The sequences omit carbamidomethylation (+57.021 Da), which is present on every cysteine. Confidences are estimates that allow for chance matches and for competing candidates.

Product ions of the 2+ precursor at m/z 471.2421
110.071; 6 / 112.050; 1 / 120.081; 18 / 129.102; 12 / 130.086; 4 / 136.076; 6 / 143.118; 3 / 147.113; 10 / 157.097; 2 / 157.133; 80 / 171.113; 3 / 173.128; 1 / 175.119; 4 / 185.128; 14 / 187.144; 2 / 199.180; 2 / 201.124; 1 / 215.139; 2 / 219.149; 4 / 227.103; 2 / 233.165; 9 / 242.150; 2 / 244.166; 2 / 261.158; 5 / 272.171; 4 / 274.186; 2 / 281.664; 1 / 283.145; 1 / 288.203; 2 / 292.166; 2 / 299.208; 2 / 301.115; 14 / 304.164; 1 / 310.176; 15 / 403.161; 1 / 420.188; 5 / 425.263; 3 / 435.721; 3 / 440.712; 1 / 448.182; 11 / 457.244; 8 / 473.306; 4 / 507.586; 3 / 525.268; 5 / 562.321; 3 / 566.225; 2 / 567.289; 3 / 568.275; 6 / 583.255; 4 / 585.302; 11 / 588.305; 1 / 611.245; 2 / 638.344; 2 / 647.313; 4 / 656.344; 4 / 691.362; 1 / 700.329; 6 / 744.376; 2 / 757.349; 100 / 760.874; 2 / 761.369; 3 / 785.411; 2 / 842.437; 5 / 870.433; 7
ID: ALGDQFYK
Probability: 99%
PTMs: none | Matched intensity: 74% | Bond coverage: 7 of 7 | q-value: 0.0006 | Source protein: Zinc finger protein DPF3 (DPF3, Q92784) | Precursor neutral mass: 940.470 Da | Residues the ladder does not order: none
Ion assignments:
110.071; 6 [none] / 112.050; 1 [none] / 120.081; 18 [immonium F] / 129.102; 12 [y1-H2O] / 130.086; 4 [y1-NH3] / 136.076; 6 [immonium Y] / 143.118; 3 [internal LG-CO] / 147.113; 10 [y1] / 157.097; 2 [none] / 157.133; 80 [a2] / 171.113; 3 [internal LG] / 173.128; 1 [none] / 175.119; 4 [none] / 185.128; 14 [b2] / 187.144; 2 [none] / 199.180; 2 [none] / 201.124; 1 [none] / 215.139; 2 [none] / 219.149; 4 [none] / 227.103; 2 [none] / 233.165; 9 [none] / 242.150; 2 [b3] / 244.166; 2 [none] / 261.158; 5 [none] / 272.171; 4 [none] / 274.186; 2 [none] / 281.664; 1 [none] / 283.145; 1 [none] / 288.203; 2 [none] / 292.166; 2 [y2-H2O] / 299.208; 2 [none] / 301.115; 14 [internal GDQ] / 304.164; 1 [none] / 310.176; 15 [y2] / 403.161; 1 [none] / 420.188; 5 [none] / 425.263; 3 [none] / 435.721; 3 [y7^2] / 440.712; 1 [none] / 448.182; 11 [internal GDQF] / 457.244; 8 [y3] / 473.306; 4 [none] / 507.586; 3 [none] / 525.268; 5 [none] / 562.321; 3 [none] / 566.225; 2 [none] / 567.289; 3 [y4-H2O] / 568.275; 6 [y4-NH3] / 583.255; 4 [none] / 585.302; 11 [y4] / 588.305; 1 [none] / 611.245; 2 [none] / 638.344; 2 [none] / 647.313; 4 [none] / 656.344; 4 [none] / 691.362; 1 [none] / 700.329; 6 [y5] / 744.376; 2 [none] / 757.349; 100 [y6] / 760.874; 2 [none] / 761.369; 3 [none] / 785.411; 2 [none] / 842.437; 5 [none] / 870.433; 7 [y7]

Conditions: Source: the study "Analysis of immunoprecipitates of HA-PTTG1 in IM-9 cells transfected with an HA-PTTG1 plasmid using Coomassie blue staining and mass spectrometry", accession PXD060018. This sample is of Homo sapiens origin. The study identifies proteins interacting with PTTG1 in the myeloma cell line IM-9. Anti-HA immunoprecipitation from IM-9 cells transfected with HA-PTTG1; SDS-PAGE, Coomassie-stained bands excised, alkylated, trypsin-digested; nano-LC-MS/MS on LTQ Orbitrap with 1100 HPLC. Sample conditions: strain: IM-9; material: cells; genotype: overexpression of HA-PTTG1; treatment: anti-HA immunoprecipitation (bait HA-PTTG1); extract: anti-HA agarose immunoprecipitate, SDS-PAGE gel bands. Proteins were cut into peptides with trypsin. The spectra come from LTQ Orbitrap, and fragmentation was by HCD.